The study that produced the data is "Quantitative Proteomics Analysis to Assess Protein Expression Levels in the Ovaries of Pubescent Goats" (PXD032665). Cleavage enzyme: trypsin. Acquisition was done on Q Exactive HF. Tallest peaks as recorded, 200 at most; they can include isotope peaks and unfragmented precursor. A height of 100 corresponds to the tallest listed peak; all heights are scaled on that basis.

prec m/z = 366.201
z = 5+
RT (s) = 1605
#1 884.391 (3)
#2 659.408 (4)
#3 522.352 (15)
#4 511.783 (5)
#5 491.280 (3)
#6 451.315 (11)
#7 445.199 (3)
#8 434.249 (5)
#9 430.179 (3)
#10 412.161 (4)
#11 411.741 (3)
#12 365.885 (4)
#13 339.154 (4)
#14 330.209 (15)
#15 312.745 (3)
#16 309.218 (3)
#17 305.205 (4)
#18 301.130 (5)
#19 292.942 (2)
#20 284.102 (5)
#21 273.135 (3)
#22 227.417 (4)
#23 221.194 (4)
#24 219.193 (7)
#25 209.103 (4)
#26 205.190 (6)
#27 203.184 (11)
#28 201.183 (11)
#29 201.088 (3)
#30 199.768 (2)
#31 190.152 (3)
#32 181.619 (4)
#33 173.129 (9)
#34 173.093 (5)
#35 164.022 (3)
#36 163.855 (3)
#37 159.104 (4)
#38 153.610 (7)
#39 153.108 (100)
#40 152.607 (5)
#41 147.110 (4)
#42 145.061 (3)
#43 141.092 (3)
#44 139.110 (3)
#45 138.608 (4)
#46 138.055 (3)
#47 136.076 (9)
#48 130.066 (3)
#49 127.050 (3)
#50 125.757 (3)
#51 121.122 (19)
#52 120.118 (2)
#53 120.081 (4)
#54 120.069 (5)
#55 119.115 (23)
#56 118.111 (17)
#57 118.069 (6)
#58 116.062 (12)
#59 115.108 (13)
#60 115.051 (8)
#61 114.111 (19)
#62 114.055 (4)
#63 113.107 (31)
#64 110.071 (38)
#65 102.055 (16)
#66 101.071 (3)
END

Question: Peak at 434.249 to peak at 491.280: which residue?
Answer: Gap: 57.031 | Match: glycine (G) | Residue mass: 57.021

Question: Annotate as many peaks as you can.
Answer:
m/z 102.06: imm(E)
m/z 110.07: imm(H)
m/z 113.11: tag reporter
m/z 114.11: tag reporter
m/z 115.11: tag reporter
m/z 118.11: tag reporter
m/z 119.12: tag reporter
m/z 120.12: tag reporter
m/z 121.12: tag reporter
m/z 136.08: imm(Y)
m/z 330.21: y3++
m/z 411.74: y4++
m/z 434.25: b1
m/z 451.32: y1
m/z 491.28: b2
m/z 511.78: y6++
m/z 522.35: y2
m/z 659.41: y3

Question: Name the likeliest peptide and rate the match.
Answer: (+304.21)-EGGGSLAEYHAK(+304.21) [99%]

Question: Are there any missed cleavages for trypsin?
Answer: It has none.